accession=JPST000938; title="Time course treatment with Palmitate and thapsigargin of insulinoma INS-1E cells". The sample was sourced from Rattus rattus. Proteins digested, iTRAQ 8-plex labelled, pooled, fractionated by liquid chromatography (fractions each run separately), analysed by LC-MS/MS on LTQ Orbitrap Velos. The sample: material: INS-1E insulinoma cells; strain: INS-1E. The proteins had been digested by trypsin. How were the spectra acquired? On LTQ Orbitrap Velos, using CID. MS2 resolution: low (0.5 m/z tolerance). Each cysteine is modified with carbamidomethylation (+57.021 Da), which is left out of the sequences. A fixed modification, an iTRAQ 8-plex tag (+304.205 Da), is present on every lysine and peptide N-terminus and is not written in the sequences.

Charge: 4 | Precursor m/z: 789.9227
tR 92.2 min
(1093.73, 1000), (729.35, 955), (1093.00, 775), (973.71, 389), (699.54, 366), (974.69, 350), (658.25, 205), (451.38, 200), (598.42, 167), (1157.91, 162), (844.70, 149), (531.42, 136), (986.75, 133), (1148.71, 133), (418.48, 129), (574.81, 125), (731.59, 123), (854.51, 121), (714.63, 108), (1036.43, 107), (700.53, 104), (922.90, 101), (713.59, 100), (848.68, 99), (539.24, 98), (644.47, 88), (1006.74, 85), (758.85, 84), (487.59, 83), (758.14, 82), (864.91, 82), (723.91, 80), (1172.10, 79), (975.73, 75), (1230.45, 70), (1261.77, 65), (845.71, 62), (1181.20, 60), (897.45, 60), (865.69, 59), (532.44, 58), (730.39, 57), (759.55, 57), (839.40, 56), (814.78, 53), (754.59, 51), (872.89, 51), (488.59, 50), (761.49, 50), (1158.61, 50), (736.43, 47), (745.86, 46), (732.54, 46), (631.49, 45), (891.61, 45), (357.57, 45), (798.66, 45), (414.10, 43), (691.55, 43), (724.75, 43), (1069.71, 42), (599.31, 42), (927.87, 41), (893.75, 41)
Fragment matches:
1093.00: y18^2
973.71: b6
658.25: y16^3 or b9^2
844.70: b5
531.42: b2
986.75: y16^2
418.48: b1
731.59: b4
713.59: b4-18
644.47: b3
487.59: b6^2
864.91: y14^2
845.71: b5 M+1
532.44: b2 M+1
759.55: y12^2
732.54: b4 M+1
891.61: b13-18^2
Assignment: LILSLEPDEDPLCM[Dioxidation]LLLIDHMALR
Posterior probability: 0.15
Other candidates: LILSLEPDEDPLCMLLLIDHM[Dioxidation]ALR (0.10); LPAGSSIEDHTSEGAPIPPVSSNGTK (0.05)
Observed mass: 3155.662 Da